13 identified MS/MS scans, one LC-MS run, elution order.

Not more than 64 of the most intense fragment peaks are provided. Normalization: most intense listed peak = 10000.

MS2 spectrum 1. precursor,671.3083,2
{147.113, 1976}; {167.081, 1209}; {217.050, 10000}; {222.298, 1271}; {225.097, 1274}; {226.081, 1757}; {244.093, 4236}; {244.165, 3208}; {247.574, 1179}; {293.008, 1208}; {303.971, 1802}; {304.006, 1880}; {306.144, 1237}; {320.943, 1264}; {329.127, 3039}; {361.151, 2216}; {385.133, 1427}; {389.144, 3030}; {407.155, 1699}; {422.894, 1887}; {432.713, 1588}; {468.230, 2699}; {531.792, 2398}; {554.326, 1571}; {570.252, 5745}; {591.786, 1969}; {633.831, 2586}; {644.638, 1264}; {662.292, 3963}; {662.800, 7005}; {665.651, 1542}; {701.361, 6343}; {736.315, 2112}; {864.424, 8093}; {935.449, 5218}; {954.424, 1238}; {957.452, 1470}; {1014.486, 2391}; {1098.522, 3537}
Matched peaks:
| m/z | ion |
|---|---|
| 147.113 | y1 +K |
| 701.361 | y6 |
| 864.424 | y7 +Y |
| 432.713 | y7++ |
| 935.449 | y8 +A |
| 468.230 | y8++ |
| 1098.522 | y9 +Y |
| 244.093 | b2 +EN |
| 407.155 | b3 +Y |
| 226.081 | b2-H2O |
| 389.144 | b3-H2O |
| 662.292 | precursor-H2O++ |
| 662.800 | precursor-NH3++ |
Sequence: ENYAYGDRPEK
Estimated probability: 0.99
Not ruled out: nothing close
PTMs: none
Formula: C58H84N16O21
Calculated mass: 1340.5997 Da
Explained intensity: 47%
Source protein: Protein transport protein sec16 (SEC16A, F1N6K7)
Taxon: Bos taurus

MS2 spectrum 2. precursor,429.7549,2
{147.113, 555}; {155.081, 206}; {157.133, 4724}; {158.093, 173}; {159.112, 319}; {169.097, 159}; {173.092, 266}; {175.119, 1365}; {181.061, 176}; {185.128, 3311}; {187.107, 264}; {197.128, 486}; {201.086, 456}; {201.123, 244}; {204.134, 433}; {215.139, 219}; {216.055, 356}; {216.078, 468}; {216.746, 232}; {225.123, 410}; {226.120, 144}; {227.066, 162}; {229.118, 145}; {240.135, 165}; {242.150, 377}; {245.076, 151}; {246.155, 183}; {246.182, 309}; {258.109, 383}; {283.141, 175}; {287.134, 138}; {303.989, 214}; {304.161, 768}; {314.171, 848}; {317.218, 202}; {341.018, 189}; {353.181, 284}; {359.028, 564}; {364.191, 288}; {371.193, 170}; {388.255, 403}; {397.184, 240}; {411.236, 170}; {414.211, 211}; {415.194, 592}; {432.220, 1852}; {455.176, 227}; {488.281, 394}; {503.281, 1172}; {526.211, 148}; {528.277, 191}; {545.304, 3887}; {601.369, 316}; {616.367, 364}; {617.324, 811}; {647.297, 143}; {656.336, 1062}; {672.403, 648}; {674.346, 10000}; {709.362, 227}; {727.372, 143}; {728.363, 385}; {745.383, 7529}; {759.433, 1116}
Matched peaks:
| m/z | ion |
|---|---|
| 147.113 | y1 +K |
| 246.182 | y2 +V |
| 488.281 | y4 +QN |
| 601.369 | y5 +L |
| 672.403 | y6 +A |
| 759.433 | y7 +S |
| 187.107 | b2 +VS |
| 169.097 | b2-H2O |
| 240.135 | b3-H2O |
| 159.112 | a2 |
Sequence: VSALQNVK
Estimated probability: 0.90
Not ruled out: nothing close
PTMs: none
Formula: C37H67N11O12
Calculated mass: 857.4971 Da
Explained intensity: 8%
Source protein: YLP motif-containing protein 1 (YLPM1, E1BGC5)
Taxon: Bos taurus

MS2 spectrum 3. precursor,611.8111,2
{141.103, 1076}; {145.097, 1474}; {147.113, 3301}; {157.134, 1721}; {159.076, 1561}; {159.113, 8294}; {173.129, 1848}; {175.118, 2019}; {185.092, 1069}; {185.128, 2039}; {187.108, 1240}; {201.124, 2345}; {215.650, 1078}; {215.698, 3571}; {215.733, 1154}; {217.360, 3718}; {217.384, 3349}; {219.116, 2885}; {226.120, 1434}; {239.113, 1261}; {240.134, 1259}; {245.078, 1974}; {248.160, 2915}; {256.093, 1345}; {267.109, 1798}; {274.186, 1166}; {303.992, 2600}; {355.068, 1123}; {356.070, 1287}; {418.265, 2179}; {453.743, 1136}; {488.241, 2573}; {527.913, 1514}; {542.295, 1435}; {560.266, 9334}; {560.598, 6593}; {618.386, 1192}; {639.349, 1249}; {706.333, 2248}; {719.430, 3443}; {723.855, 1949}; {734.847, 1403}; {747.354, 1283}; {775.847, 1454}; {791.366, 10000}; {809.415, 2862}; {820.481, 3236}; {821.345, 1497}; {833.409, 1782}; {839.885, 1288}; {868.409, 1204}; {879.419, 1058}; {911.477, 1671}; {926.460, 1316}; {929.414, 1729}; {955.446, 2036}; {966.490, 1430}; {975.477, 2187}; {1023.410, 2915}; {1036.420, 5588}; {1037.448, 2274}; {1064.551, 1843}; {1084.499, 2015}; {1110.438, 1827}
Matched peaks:
| m/z | ion |
|---|---|
| 147.113 | y1 +K |
| 248.160 | y2 +T |
| 418.265 | y4 +GI |
| 618.386 | y6 +TV |
| 719.430 | y7 +T |
| 820.481 | y8 +T |
| 1064.551 | y10 +DE |
| 159.076 | b2 +AS |
| 975.477 | b10 |
| 256.093 | b3-H2O |
Sequence: ASDETTTVGITK
Estimated probability: 0.99
Not ruled out: nothing close
PTMs: none
Formula: C50H87N13O22
Calculated mass: 1221.6089 Da
Explained intensity: 15%
Source protein: ZC3H11A protein (ZC3H11A, A5PKI2)
Taxon: Bos taurus

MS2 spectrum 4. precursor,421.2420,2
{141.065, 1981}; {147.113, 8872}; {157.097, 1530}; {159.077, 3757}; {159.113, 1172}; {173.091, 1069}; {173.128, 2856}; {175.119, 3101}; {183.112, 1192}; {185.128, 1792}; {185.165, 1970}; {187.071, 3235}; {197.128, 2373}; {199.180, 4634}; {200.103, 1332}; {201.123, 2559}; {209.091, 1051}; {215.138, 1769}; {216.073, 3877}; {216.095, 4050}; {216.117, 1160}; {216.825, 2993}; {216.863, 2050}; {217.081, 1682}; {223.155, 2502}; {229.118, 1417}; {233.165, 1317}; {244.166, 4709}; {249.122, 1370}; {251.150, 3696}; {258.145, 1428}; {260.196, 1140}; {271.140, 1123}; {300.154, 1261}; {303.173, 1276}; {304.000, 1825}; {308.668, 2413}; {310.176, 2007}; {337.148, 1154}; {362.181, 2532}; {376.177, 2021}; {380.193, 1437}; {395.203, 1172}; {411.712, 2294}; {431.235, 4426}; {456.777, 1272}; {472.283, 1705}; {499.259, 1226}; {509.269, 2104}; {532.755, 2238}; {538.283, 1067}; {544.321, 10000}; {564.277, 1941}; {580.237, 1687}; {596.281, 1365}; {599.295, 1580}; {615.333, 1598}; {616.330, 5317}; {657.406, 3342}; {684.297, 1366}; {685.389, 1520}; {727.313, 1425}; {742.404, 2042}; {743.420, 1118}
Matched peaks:
| m/z | ion |
|---|---|
| 147.113 | y1 +K |
| 244.166 | y2 +P |
| 472.283 | y4 +EV |
| 685.389 | y6 +NV |
| 742.404 | y7 +G |
| 157.097 | b2 +VG |
| 271.140 | b3 +N |
| 499.259 | b5 +VE |
Sequence: VGNVEVPK
Estimated probability: 0.99
Not ruled out: nothing close
PTMs: none
Formula: C37H64N10O12
Calculated mass: 840.4705 Da
Explained intensity: 15%
Source protein: Translation factor GUF1, mitochondrial (GUF1, A6QLJ3)
Taxon: Bos taurus

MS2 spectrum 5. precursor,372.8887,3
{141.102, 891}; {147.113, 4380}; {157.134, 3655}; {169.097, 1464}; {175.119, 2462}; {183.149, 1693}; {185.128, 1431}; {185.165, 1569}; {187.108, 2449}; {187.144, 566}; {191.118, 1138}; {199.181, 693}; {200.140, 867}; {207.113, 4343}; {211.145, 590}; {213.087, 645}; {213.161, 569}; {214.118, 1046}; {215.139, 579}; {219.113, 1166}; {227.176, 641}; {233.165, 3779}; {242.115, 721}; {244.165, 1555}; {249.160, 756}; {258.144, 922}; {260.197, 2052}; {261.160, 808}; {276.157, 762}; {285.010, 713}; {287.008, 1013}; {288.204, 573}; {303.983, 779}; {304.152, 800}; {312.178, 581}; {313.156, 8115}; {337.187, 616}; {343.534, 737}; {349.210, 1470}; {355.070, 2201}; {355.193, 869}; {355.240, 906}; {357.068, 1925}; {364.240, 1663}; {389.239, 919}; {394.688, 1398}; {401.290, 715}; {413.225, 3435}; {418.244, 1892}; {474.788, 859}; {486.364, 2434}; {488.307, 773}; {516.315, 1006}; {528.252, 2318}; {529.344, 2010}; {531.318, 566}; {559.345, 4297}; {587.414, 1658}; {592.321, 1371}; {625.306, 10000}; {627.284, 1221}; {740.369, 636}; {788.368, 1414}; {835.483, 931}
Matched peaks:
| m/z | ion |
|---|---|
| 147.113 | y1 +K |
| 244.165 | y2 +P |
| 835.483 | y8 |
| 418.244 | y8++ |
| 474.788 | y9++ +I |
| 349.210 | y10+++ +P |
| 169.097 | b2 +AP |
| 141.102 | a2 |
Sequence: APIGGINHLPK
Estimated probability: 0.90
Not ruled out: nothing close
PTMs: none
Formula: C51H85N15O13
Calculated mass: 1115.6451 Da
Explained intensity: 13%
Source protein: E3 ubiquitin-protein ligase RNF213 (LOC509283, A0A3Q1LV49)
Taxon: Bos taurus

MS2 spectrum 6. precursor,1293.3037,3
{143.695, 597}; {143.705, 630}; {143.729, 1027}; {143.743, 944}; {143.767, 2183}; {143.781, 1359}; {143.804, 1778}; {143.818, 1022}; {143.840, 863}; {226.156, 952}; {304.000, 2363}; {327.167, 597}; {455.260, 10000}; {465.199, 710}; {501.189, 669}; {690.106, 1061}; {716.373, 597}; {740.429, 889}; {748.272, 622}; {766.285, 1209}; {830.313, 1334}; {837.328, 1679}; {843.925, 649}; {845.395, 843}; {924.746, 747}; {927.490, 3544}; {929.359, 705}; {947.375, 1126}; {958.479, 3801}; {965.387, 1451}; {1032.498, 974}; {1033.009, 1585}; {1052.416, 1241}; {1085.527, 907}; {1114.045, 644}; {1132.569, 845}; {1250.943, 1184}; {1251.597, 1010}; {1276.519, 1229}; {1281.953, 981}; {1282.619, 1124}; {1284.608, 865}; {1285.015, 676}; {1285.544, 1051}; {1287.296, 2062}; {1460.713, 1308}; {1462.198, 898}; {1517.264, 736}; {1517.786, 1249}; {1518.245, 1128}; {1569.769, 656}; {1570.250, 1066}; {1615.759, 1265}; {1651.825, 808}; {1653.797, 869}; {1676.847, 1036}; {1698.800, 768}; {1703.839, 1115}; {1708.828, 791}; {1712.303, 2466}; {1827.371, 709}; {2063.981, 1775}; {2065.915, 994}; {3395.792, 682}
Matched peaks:
| m/z | ion |
|---|---|
| 455.260 | y4 |
| 740.429 | y7 +ITA |
| 1651.825 | y17 |
| 1708.828 | y18 +G |
| 2063.981 | y21 +PEE |
| 1032.498 | y21++ |
| 1460.713 | y30++ |
| 1517.264 | y31++ +L |
| 226.156 | b2 +KP |
| 845.395 | b8 |
| 958.479 | b9 +L |
| 1615.759 | b16 |
| 843.925 | b17++ +A |
| 1085.527 | b21++ |
| 1114.045 | b22++ +G |
| 1712.303 | b35++ |
| 1282.619 | y13-NH3 |
| 1703.839 | b35-NH3++ |
| 1287.296 | precursor-H2O+++ |
| 1033.009 | y21++ isotope |
Sequence: KPSSQTSELPSETSGVAKPEEGPPTGSVSGNDITAPPNK
Estimated probability: 0.90
Not ruled out: nothing close
PTMs: none
Formula: C163H265N45O64
Calculated mass: 3876.8865 Da
Explained intensity: 42%
Source protein: Microtubule-associated protein 4 (MAP4, P36225)
Taxon: Bos taurus

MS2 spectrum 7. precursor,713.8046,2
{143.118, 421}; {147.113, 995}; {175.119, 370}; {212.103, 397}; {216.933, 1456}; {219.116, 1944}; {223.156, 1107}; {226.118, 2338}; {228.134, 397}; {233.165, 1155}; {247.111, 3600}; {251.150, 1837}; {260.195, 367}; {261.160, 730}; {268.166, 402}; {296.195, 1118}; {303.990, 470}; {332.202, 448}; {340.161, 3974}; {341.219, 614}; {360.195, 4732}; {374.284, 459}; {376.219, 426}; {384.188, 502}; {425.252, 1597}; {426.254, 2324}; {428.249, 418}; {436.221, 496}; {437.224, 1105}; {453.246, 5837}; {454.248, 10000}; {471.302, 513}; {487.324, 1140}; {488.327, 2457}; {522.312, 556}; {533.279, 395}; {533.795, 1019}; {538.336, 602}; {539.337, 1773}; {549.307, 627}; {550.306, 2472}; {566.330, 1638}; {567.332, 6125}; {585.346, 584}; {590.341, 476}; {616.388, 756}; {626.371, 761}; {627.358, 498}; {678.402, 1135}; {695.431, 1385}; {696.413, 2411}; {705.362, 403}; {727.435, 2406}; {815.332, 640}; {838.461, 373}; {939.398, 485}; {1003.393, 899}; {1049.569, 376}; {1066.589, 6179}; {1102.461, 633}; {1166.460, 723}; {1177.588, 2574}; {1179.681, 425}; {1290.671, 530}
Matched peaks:
| m/z | ion |
|---|---|
| 147.113 | y1 +K |
| 815.332 | y7 |
| 1003.393 | y9 +GM |
| 1166.460 | y10 +Y |
| 261.160 | b2 +LF |
| 939.398 | y9-CH4SO |
| 1102.461 | y10-CH4SO |
| 233.165 | a2 |
Sequence: LFYGMSSEM[+15.9949]AM[+15.9949]K
Estimated probability: 0.85
Not ruled out: nothing close
PTMs: oxidation on M9 and oxidation on M11
Formula: C61H95N13O20S3
Calculated mass: 1425.5978 Da
Explained intensity: 7%
Source protein: GMP reductase 2 (GMPR2, Q32L93)
Taxon: Bos taurus

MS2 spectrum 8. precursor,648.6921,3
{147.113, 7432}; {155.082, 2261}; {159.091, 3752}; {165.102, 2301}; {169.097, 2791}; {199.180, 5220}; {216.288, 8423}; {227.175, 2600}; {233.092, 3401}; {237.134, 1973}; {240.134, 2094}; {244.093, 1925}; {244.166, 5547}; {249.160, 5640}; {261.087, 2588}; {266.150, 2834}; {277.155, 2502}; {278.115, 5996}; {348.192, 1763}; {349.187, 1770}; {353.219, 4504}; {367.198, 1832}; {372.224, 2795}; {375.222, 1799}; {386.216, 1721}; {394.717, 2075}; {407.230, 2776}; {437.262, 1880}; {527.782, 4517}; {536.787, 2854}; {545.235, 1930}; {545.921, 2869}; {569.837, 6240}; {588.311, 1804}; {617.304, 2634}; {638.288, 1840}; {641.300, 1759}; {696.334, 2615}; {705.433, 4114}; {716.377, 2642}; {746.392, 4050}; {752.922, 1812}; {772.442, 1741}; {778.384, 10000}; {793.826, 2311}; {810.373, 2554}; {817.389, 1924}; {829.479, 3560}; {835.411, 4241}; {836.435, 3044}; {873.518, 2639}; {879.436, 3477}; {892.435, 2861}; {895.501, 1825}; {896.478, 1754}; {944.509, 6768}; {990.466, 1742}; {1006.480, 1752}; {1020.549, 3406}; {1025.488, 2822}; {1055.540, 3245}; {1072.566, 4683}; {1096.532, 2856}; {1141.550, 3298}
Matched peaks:
| m/z | ion |
|---|---|
| 147.113 | y1 +K |
| 244.166 | y2 +P |
| 705.433 | y7 |
| 353.219 | y7++ |
| 873.518 | y9 +PA |
| 437.262 | y9++ |
| 569.837 | y12++ +PPA |
| 752.922 | y16++ |
Sequence: AEPAAPPATPPAPAPPPAVPK
Estimated probability: 0.90
Not ruled out: nothing close
PTMs: none
Formula: C91H142N22O25
Calculated mass: 1943.0516 Da
Explained intensity: 17%
Source protein: Proline rich coiled-coil 2A (PRRC2A, E1BAF6)
Taxon: Bos taurus

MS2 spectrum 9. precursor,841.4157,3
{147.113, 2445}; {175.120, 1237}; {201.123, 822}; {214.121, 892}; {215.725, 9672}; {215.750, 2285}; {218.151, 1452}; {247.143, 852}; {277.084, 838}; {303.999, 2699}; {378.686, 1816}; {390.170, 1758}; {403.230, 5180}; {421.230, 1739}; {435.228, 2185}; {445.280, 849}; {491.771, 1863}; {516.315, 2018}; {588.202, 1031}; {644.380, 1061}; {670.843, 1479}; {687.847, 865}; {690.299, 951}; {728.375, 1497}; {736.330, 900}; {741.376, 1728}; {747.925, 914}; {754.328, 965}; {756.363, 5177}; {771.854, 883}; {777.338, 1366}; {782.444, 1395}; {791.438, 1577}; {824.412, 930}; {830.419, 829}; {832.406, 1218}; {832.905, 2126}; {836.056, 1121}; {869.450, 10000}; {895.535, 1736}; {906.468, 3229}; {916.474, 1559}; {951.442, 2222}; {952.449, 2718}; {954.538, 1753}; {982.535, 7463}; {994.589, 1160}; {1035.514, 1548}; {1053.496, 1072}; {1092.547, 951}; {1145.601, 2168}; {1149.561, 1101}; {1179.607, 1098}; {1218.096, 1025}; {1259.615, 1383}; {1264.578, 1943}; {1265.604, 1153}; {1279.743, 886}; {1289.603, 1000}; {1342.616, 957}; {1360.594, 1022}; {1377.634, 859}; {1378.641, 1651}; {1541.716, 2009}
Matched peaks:
| m/z | ion |
|---|---|
| 147.113 | y1 +K |
| 218.151 | y2 +A |
| 403.230 | y4 +GQ |
| 516.315 | y5 +I |
| 644.380 | y6 +Q |
| 791.438 | y7 +F |
| 906.468 | y8 +D |
| 1035.514 | y9 +E |
| 1149.561 | y10 +N |
| 1377.634 | y12 +NN |
| 756.363 | b7 |
| 378.686 | b7++ |
| 869.450 | b8 +I |
| 435.228 | b8++ |
| 982.535 | b9 +I |
| 491.771 | b9++ |
| 1145.601 | b10 +Y |
| 201.123 | y2-NH3 |
| 728.375 | a7 |
| 954.538 | a9 |
Sequence: TSRPENAIIYNNNEDFQIGQAK
Estimated probability: 0.99
Not ruled out: nothing close
PTMs: none
Formula: C108H168N32O38
Calculated mass: 2521.2197 Da
Explained intensity: 45%
Source protein: Transketolase (TKT, A7Z014)
Taxon: Bos taurus

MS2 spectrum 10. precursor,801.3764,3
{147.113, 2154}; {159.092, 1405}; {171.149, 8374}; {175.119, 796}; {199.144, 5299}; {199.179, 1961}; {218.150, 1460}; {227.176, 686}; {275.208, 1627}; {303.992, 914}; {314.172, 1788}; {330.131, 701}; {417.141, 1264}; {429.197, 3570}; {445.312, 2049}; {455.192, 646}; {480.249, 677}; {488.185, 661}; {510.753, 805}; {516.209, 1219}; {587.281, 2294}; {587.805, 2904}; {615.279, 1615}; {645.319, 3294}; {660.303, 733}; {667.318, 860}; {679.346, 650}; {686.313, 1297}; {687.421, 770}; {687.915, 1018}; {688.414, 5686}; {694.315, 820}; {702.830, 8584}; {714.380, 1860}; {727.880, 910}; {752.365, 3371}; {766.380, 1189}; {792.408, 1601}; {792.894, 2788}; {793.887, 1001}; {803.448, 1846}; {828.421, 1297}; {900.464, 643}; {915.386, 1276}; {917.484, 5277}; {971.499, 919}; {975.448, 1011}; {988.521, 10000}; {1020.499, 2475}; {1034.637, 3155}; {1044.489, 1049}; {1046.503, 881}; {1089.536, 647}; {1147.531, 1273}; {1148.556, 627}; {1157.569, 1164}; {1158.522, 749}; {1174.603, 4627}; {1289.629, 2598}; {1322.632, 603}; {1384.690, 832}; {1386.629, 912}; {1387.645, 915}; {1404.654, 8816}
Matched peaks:
| m/z | ion |
|---|---|
| 175.119 | y1 +R |
| 714.380 | y6 |
| 828.421 | y7 +N |
| 975.448 | y8 +M[+15.9949] |
| 1046.503 | y9 +A |
| 1147.531 | y10 +T |
| 667.318 | b6 |
| 766.380 | b7 +V |
Sequence: SHNSQLVTDC[+57.0215]ITAM[+15.9949]NPDDVLR
Estimated probability: 0.90
Not ruled out: nothing close
PTMs: carbamidomethylation on C10 and oxidation on M14
Formula: C97H160N30O37S2
Calculated mass: 2401.1002 Da
Explained intensity: 7%
Source protein: 3'(2'),5'-bisphosphate nucleotidase 1 (BPNT1, Q3ZCK3)
Taxon: Bos taurus
Probably co-isolated: VVDDWANDGWGLKK [z=2] - y1 147.113, b2 199.144, y2 275.208, b3 314.172, b4 429.197, y4 445.312, b5 615.279, b6 686.313, y6 688.414, b8 915.386, y8 917.484, y9 988.521, y10 1174.603, y11 1289.629, y12 1404.654

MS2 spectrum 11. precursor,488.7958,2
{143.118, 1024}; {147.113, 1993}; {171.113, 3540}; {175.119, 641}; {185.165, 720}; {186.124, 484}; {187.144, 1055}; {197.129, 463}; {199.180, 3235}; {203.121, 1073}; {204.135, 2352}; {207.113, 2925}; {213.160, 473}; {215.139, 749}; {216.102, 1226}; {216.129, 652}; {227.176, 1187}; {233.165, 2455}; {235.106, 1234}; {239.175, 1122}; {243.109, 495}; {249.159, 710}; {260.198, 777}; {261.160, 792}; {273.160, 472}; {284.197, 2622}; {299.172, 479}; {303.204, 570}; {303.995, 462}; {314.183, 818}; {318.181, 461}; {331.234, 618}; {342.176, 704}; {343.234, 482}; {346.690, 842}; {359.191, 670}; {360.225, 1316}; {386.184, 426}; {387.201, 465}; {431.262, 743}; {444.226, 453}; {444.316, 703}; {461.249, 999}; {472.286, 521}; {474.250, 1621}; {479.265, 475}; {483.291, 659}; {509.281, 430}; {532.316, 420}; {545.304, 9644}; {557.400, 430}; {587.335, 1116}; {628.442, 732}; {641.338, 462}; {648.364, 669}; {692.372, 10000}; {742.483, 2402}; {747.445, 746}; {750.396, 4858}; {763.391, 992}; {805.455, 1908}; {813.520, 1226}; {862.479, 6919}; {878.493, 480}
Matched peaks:
| m/z | ion |
|---|---|
| 147.113 | y1 +K |
| 260.198 | y2 +I |
| 331.234 | y3 +A |
| 444.316 | y4 +L |
| 557.400 | y5 +L |
| 628.442 | y6 +A |
| 742.483 | y7 +N |
| 813.520 | y8 +A |
| 235.106 | b2 +YA |
| 207.113 | a2 |
Sequence: YANALLAIK
Estimated probability: 0.90
Not ruled out: nothing close
PTMs: none
Formula: C46H77N11O12
Calculated mass: 975.5753 Da
Explained intensity: 14%
Source protein: IQ motif containing GTPase activating protein 2 (IQGAP2, A0AAA9TLU6)
Taxon: Bos taurus

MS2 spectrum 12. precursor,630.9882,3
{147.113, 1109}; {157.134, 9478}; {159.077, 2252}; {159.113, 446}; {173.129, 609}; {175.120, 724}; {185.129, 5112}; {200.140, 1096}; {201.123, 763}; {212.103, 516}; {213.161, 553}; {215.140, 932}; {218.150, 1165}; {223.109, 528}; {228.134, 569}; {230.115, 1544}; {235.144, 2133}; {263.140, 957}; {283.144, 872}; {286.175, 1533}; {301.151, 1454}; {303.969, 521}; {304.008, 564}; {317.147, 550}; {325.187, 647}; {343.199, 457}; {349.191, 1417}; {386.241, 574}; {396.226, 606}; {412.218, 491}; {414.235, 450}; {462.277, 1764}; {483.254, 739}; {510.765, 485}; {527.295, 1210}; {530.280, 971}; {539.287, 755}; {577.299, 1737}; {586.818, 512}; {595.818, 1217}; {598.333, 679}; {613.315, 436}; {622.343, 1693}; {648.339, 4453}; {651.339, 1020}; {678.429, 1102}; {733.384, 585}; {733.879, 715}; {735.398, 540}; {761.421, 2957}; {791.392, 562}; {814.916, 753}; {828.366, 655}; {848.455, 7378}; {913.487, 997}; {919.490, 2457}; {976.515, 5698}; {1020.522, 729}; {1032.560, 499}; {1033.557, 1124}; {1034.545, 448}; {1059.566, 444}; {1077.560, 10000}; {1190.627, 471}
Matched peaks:
| m/z | ion |
|---|---|
| 175.120 | y1 +R |
| 527.295 | y5 |
| 598.333 | y6 +A |
| 735.398 | y7 +H |
| 1020.522 | y10 +GDI |
| 510.765 | y10++ |
| 1190.627 | y12 +GI |
| 595.818 | y12++ |
| 733.384 | y14++ +FQ |
| 814.916 | y15++ +Y |
| 263.140 | b2 +YV |
| 586.818 | y12-H2O++ |
| 651.339 | y13-NH3++ |
| 235.144 | a2 |
Sequence: YVYFQGIGDIHAPSAPR
Estimated probability: 0.90
Not ruled out: nothing close
PTMs: none
Formula: C88H127N23O24
Calculated mass: 1889.9424 Da
Explained intensity: 12%
Source protein: RNA polymerase II subunit A C-terminal domain phosphatase (CTDP1, A0AAA9TD32)
Taxon: Bos taurus
Probably co-isolated: AITGASLADIMAK [z=2] - y1 147.113, b2 185.129, y2 218.150, b3 286.175, b4 343.199, y3 349.191, b5 414.235, y4 462.277, y5 577.299, y6 648.339, y7 761.421, y8 848.455, y9 919.490, y10 976.515, y11 1077.560

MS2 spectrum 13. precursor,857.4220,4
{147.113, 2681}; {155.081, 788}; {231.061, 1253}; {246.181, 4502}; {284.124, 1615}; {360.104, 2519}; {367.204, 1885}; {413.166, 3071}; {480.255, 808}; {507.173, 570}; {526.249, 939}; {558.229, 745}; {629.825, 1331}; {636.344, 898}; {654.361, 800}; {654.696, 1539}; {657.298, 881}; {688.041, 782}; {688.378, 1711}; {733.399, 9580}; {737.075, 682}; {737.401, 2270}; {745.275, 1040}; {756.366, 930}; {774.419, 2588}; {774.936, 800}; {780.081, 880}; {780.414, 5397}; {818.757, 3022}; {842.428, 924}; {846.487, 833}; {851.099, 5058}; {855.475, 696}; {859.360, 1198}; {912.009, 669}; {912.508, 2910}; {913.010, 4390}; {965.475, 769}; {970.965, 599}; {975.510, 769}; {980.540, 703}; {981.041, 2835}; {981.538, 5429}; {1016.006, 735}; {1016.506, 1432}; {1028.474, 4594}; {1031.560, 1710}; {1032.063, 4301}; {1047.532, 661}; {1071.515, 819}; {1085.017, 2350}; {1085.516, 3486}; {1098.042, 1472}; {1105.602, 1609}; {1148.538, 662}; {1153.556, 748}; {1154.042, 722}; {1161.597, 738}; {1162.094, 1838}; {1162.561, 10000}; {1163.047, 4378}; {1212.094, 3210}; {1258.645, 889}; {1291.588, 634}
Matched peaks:
| m/z | ion |
|---|---|
| 480.255 | y4 |
| 636.344 | y6 +GV |
| 733.399 | y7 +P |
| 367.204 | y7++ |
| 846.487 | y8 +L |
| 1161.597 | y11 +GEE |
| 1258.645 | y12 +P |
| 629.825 | y12++ |
| 558.229 | b5 |
| 657.298 | b6 +V |
| 756.366 | b7 +V |
| 970.965 | b18++ |
| 1028.474 | b19++ +D |
| 1085.017 | b20++ +I |
| 284.124 | int. PGE |
| 413.166 | int. PGEE |
| 526.249 | int. PGEEL |
| 1085.516 | b20++ isotope |
Sequence: DAYHAVVLSYGAEDHQALDIPGEELPGVFSAR
Estimated probability: 0.90
Not ruled out: nothing close
PTMs: none
Formula: C153H228N40O50
Calculated mass: 3425.6528 Da
Explained intensity: 28%
Source protein: NADPH:adrenodoxin oxidoreductase, mitochondrial (FDXR, P08165)
Taxon: Bos taurus

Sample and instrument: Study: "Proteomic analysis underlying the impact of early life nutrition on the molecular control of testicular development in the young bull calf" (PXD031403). Source species: Bos taurus. Experimental condition: material: testes parenchyma. Peptides were generated by digestion with trypsin. How were the spectra acquired? On Q Exactive, using HCD.